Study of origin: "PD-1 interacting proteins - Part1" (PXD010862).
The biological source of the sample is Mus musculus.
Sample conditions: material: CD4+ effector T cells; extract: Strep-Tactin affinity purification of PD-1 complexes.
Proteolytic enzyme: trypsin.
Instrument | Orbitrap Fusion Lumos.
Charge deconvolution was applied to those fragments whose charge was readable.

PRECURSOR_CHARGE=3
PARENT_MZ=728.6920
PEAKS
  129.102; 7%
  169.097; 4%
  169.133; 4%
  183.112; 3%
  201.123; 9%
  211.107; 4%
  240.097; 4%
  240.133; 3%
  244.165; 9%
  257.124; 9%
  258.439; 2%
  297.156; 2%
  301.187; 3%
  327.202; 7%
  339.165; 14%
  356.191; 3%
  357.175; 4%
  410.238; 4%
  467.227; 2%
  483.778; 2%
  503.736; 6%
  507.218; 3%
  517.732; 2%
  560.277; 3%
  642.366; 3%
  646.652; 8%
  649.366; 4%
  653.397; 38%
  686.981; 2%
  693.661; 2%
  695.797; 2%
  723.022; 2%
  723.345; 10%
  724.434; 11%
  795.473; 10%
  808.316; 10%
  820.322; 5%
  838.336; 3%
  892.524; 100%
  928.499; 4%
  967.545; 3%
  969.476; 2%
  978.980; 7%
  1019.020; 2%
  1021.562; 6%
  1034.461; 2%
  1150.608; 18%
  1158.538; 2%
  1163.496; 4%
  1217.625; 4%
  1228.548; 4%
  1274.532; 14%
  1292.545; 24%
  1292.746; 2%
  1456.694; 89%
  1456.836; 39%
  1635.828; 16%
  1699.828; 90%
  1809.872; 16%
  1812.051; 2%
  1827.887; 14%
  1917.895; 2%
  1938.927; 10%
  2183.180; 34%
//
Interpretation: no reliable match
Observed mass: 2183.054 Da